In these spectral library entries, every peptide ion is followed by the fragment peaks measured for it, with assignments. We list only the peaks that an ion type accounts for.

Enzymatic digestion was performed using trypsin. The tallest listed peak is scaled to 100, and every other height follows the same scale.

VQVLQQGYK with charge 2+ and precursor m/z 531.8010
84.044 (int. 18) Imm-Q-NH3
84.081 (int. 9) Imm-K-NH3
86.096 (int. 73) Imm-L/I
101.071 (int. 6) Imm-Q
129.102 (int. 27) y1-H2O+
130.086 (int. 7) y1-NH3+
136.076 (int. 24) Imm-Y
147.114 (int. 16) y1+
200.140 (int. 18) a2+
211.108 (int. 32) b2-NH3+
228.134 (int. 100) b2+
242.150 (int. 7) int LQ
310.175 (int. 6) y2+
327.205 (int. 9) b3+
341.218 (int. 6) int QVL
367.198 (int. 12) y3+
495.256 (int. 22) y4+
606.287 (int. 9) y5-NH3+
623.314 (int. 8) y5+
736.399 (int. 43) y6+
835.467 (int. 79) y7+
946.498 (int. 17) y8-NH3+
Match confidence: 99%